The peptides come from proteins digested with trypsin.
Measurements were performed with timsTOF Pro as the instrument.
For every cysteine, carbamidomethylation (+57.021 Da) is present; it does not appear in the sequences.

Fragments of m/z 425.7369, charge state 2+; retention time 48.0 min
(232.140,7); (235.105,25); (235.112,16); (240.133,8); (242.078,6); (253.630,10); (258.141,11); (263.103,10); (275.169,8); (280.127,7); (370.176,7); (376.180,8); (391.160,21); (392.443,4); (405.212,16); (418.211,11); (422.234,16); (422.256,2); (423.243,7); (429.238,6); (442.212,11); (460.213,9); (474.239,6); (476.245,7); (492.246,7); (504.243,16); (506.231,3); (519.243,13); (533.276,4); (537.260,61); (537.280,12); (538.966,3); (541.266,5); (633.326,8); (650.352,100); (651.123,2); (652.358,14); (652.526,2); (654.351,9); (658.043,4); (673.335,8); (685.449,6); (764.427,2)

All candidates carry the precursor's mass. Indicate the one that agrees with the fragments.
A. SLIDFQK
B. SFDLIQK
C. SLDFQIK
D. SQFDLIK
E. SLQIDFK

A: SLIDFQK.

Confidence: high, 95%
Annotated peaks:
275.169: y2
422.234: y3
537.260: y4
650.352: y5
429.238: b4
258.141: y2-NH3
405.212: y3-NH3
519.243: y4-H2O
633.326: y5-NH3
376.180: int. IDF
391.160: int. DFQ
504.243: int. IDFQ